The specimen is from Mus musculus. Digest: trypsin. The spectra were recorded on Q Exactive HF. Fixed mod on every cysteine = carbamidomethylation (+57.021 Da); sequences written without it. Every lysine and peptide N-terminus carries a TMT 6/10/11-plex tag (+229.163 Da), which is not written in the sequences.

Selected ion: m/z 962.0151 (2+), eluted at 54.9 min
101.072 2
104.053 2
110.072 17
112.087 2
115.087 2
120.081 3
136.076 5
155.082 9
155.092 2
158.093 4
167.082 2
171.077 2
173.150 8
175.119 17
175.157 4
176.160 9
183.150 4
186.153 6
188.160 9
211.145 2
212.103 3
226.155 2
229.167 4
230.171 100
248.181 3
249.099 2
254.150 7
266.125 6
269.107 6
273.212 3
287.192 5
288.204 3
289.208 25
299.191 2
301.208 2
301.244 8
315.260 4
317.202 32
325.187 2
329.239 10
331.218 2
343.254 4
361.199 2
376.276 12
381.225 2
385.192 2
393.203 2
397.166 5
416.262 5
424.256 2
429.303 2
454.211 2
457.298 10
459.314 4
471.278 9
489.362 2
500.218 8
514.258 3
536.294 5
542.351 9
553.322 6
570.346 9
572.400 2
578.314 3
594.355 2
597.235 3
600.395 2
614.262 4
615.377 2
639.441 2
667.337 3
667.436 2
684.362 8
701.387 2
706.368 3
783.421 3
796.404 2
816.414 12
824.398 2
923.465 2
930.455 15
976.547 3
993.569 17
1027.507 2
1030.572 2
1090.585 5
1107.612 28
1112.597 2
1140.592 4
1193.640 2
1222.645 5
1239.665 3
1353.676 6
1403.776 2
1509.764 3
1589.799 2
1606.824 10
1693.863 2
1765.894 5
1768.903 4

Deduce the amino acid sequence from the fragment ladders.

For the precursor at m/z 962.0151 in charge state 2+, the neutral mass is 1922.016 Da.

We read the y series from the C-terminus, starting from water plus a proton (19.018):
y1 175.119: +156.101 = R
y2 288.204: +113.085 = L/I
y3 416.262: +128.058 = Q
y4 553.322: +137.060 = H
y5 684.362: +131.040 = M
y? 993.569: +309.207 = a stretch of undetermined residues
y? 1107.612: +114.043 = N
y? 1222.645: +115.033 = D
y? 1353.676: +131.031 = M
y? 1509.764: +156.088 = a gap consistent with R, or G + V
y? 1606.824: +97.060 = P
From the end of the y ladder to the whole peptide (MH+): 316.20 = S with the terminal +229.16

The b ions, taken from the N-terminus, build up from a proton (1.007):
b1 317.202: +316.195 = S with the terminal +229.16
b3 471.278: +154.076 = a gap consistent with G + P
b4 570.346: +99.068 = V
b5 701.387: +131.041 = M
b6 816.414: +115.027 = D
b7 930.455: +114.041 = N
b8 1027.507: +97.052 = P
b9 1140.592: +113.085 = L/I
b10 1239.665: +99.073 = V

Across the two ladders, b 471.278 to the complement of y 1509.764: 57.01 = G

Result: SPGVMDNPLVMHQLR, 1922.007 Da (calculated). The mass differences alone cannot distinguish L from I.

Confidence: high, 99%
What each peak is: y1 175.119, y2 288.204, y3 416.262, y4 553.322, y5 684.362, y8 993.569, y9 1107.612, y10 1222.645, y11 1353.676, y13 1509.764, y14 1606.824, b1 317.202, b3 471.278, b4 570.346, b5 701.387, b6 816.414, b7 930.455, b8 1027.507, b9 1140.592, b10 1239.665, y1-NH3 158.093, y4-NH3 536.294, y5-NH3 667.337, y8-NH3 976.547, y9-NH3 1090.585, y14-NH3 1589.799, a1 289.208, a4 542.351, a9 1112.597, internal PG 155.082, internal PL-CO 183.150, internal PL 211.145, internal NP 212.103, internal PGV 254.150, internal HQ 266.125, internal MH 269.107, internal NPL 325.187, internal PGVM 385.192, internal MHQ 397.166, internal NPLV 424.256, internal PGVMD 500.218, internal PLVMH 578.314, internal PGVMDN 614.262, internal PLVMHQ 706.368, immonium Q 101.072, immonium M 104.053, immonium H 110.072, immonium R-NH3 112.087, whole tag 230.171